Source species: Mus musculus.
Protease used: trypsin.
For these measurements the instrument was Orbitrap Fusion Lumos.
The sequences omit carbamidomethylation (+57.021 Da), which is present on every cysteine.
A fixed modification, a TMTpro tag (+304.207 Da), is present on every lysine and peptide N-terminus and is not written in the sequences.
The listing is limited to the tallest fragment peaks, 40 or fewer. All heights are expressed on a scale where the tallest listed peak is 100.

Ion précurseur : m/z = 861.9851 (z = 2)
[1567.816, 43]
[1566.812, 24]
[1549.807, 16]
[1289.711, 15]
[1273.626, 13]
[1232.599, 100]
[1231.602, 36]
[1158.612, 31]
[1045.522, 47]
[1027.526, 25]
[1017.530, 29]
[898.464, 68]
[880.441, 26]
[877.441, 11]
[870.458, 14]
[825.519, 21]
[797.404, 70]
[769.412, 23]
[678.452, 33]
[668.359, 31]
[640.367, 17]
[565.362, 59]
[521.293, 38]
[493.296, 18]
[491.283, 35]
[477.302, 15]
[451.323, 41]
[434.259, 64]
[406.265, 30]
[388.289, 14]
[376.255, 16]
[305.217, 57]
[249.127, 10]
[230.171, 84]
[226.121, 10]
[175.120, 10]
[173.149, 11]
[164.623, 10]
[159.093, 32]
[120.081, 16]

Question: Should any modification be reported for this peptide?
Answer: No modifications to list.

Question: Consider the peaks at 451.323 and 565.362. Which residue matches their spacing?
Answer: Delta = 114.039; match: asparagine (N) (residue mass 114.043).

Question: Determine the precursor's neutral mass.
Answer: 1721.956 Da, found by subtracting 1.00728 from the m/z and multiplying the difference by 2.

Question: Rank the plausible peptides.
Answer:
1) ESFETFINK (99%)

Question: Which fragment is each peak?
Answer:
mz,ion
797.404,b4
434.259,b1
565.362,y2
305.217,whole tag
1045.522,b6
451.323,y1
521.293,b2
678.452,y3
668.359,b3
1158.612,b7
406.265,a1
1017.530,a6
880.441,b5-H2O
769.412,a4
825.519,y4
493.296,a2
640.367,a3
120.081,immonium F
1289.711,y8
249.127,TF internal

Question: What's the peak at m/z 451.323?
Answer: That peak, m/z 451.323, is y1: the last residue (K), charge 1+.

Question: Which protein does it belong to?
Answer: Cullin-4A (Cul4a, Q3TCH7), residues 392 to 400.

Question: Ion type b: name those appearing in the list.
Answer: b1, b2, b3, b4, b6 and b7.